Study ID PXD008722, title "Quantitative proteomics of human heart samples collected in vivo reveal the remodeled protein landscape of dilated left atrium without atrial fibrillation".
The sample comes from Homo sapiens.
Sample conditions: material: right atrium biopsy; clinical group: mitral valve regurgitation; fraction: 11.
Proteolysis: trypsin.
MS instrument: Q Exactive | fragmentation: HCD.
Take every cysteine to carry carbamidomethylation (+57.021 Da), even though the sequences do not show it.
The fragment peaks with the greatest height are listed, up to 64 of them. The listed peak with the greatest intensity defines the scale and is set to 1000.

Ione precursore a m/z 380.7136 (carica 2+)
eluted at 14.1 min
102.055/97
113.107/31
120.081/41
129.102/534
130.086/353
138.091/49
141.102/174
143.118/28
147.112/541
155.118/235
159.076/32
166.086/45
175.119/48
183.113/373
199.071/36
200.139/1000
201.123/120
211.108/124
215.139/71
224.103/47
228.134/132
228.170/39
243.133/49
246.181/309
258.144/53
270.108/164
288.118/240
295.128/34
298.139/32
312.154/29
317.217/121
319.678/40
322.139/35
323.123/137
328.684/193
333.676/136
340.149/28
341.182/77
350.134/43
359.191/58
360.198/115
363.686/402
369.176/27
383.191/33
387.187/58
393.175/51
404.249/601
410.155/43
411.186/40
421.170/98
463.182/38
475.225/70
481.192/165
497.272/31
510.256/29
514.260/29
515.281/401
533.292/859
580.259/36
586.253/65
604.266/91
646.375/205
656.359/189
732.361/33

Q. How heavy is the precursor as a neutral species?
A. Taking the proton mass 1.00728 off the m/z and then multiplying by 2 gives 759.413 Da.

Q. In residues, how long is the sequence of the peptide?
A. Length: 7 residues.

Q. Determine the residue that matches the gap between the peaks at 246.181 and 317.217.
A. The spacing of 71.036 matches alanine (A), whose residue mass is 71.037.

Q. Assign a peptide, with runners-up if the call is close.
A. NLESAVK - very strong

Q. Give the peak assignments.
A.
- 200.139: a2+
- 533.292: y5+
- 404.249: y4+
- 147.112: y1+
- 129.102: y1-H2O+
- 515.281: y5-H2O+
- 130.086: y1-NH3+
- 246.181: y2+
- 288.118: int ESA
- 646.375: y6+
- 270.108: int ESA-H2O
- 228.134: b2+
- 211.108: b2-NH3+
- 317.217: y3+
- 102.055: imm(E)
- 215.139: int LE-CO
- 387.187: int ESAV
- 258.144: y5-H2O++
- 243.133: int LE
- 228.170: y2-H2O+
- 159.076: int SA
- 340.149: b3-NH3+

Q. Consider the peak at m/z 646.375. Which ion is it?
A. The ion at m/z 646.375 is y6+, corresponding to the last 6 residues (LESAVK), charge 1+.

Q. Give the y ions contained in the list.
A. y1, y2, y3, y4, y5 and y6.

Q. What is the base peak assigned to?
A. It is a2+ at m/z 200.139: the first 2 residues (NL), charge 1+, minus CO.

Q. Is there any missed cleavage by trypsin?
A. No.